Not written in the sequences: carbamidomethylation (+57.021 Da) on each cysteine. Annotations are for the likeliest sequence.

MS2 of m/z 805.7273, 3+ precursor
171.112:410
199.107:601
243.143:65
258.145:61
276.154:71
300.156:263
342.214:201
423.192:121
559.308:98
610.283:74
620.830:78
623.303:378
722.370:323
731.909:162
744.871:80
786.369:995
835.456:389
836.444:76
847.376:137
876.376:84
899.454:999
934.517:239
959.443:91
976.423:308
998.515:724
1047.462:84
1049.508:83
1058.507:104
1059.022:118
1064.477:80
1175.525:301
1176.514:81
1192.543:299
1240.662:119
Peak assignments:
171.112,a2
199.107,b2
258.145,y2-H2O
276.154,y2
300.156,b3
342.214,int. K(+114.04)V
423.192,y3
559.308,y5-CH4SO
620.830,y9++
623.303,y5
722.370,y6-CH4SO
786.369,y6
835.456,y7-CH4SO
847.376,b8
899.454,y7
934.517,y8-CH4SO
976.423,b9
998.515,y8
1047.462,b10
1049.508,y17-H2O++
1058.507,y17++
1175.525,b11
1240.662,y9
Best hit: TPTPTSFDEAQK(+114.04)VIYSLM(+15.99)EK 0.99
Modified residues: a diglycine remnant of ubiquitin on K12 and oxidation on M18; Formula: C106H167N25O37S; Calculated monoisotopic mass: 2414.1675 Da; Precursor mass error: -3.1 ppm; Matched intensity: 85%; Bond coverage: 12 of 19; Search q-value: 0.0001; From protein: Regulator of G-protein signaling 1 (Rgs1, Q9JL25); Protein positions: 165-184; Protein's organism: Mus musculus; Neutral mass: 2414.160 Da

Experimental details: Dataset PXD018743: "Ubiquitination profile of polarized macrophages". organism=Mus musculus. Experimental condition: material: macrophages; treatment: vehicle (PBS); extract: K-ε-GG ubiquitin remnant peptide enrichment. The digest was prepared with trypsin. Which instrument and fragmentation? Q Exactive and HCD.